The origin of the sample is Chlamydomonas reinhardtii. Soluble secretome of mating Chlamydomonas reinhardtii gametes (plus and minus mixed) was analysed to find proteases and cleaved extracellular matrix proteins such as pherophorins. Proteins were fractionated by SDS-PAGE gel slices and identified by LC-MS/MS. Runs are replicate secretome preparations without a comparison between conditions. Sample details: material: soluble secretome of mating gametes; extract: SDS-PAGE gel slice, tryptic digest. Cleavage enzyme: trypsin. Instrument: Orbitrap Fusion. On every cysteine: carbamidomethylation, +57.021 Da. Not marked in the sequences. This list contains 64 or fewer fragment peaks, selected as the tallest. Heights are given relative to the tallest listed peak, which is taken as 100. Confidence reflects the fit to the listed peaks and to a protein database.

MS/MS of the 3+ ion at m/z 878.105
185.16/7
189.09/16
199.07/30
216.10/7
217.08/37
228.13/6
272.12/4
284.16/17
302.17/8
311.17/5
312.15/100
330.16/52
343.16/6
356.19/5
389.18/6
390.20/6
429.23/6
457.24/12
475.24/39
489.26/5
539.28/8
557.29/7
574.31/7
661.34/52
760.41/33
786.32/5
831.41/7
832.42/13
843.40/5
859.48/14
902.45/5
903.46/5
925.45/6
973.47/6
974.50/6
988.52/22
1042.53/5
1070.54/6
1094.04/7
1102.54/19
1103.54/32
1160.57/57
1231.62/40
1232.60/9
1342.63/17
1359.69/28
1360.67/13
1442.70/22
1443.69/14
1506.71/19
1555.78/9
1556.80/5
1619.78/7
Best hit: DTLVGAINTQLM[Oxidation]QAGDEVVSVYHR
Estimated confidence: high, 99%
Other possibilities: none in contention
Mods: oxidation on M12; Formula: C112H182N32O39S; Monoisotopic mass: 2631.2963 Da; Intensity explained: 80%; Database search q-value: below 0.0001; Measured neutral mass: 2631.293 Da; Order not shown by the fragments: D1-T2, G5-A6, I7-Q10, M12-Q13, Y22-R24
Peak labels: 475.24 [y(3)+ +YHR], 574.31 [y(4)+ +V], 661.34 [y(5)+ +S], 760.41 [y(6)+ +V], 859.48 [y(7)+ +V], 988.52 [y(8)+ +E], 1103.54 [y(9)+ +D], 1160.57 [y(10)+ +G], 1231.62 [y(11)+ +A], 1506.71 [y(13)+ +M[Oxidation]Q], 1619.78 [y(14)+ +L], 1102.54 [y(20)++], 217.08 [b(2)+ +DT], 330.16 [b(3)+ +L], 429.23 [b(4)+ +V], 557.29 [b(6)+ +GA], 1342.63 [y(12)-NH3+], 1442.70 [y(13)-CH4SO+], 1555.78 [y(14)-CH4SO+], 973.47 [y(17)-NH3++], 1070.54 [y(20)-CH4SO++], 1094.04 [y(20)-NH3++], 199.07 [b(2)-H2O+], 312.15 [b(3)-H2O+], 539.28 [b(6)-H2O+], 189.09 [a(2)+], 302.17 [a(3)+], 216.10 [int. NT], 228.13 [int. IN], 356.19 [int. GAIN], 389.18 [int. QLM[Oxidation]], 457.24 [int. INTQ]